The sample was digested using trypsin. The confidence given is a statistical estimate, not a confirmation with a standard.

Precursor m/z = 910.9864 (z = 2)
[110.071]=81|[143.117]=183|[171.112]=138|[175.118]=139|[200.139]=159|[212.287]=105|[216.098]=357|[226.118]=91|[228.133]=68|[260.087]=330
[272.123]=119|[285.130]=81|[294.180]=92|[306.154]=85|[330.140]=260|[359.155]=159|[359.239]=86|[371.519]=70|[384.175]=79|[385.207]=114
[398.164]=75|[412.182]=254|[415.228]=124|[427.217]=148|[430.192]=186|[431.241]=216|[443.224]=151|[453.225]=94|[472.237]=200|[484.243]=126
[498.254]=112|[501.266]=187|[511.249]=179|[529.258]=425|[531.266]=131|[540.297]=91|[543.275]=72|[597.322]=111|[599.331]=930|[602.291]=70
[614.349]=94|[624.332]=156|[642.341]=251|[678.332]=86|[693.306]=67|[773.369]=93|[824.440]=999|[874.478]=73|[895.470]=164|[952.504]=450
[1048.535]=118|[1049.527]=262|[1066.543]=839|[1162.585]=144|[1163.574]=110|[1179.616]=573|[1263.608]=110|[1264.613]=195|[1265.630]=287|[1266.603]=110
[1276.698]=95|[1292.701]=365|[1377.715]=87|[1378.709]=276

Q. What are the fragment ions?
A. 110.071 imm. H, 143.117 a_2, 171.112 b_2, 200.139 internal IN-CO, 226.118 internal PQ, 228.133 internal IN, 260.087 internal SGD, 272.123 internal GDV, 294.180 y_2, 306.154 internal PAH, 359.155 internal SGDV, 385.207 internal GDVL, 412.182 b_5-H2O, 430.192 b_5, 431.241 y_3, 453.225 internal PAHF, 501.266 a_6, 511.249 b_6-H2O, 529.258 b_6, 531.266 internal PQPAH, 599.331 y_5, 614.349 a_7, 624.332 b_7-H2O, 642.341 b_7, 678.332 internal PQPAHF, 824.440 y_7, 895.470 y_8, 952.504 y_9, 1049.527 y_10-NH3, 1066.543 y_10, 1162.585 y_11-NH3, 1179.616 y_11, 1292.701 y_12

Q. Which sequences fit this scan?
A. GLSGDVLINGAPQPAHFK (prob. 0.98)
Looks chimeric with: SQNIITDSSSLNAEAIR (2+, m/z 909.96): 175.118 y_1, 216.098 b_2, 330.140 b_3, 359.239 y_3, 443.224 b_4, 1263.608 y_12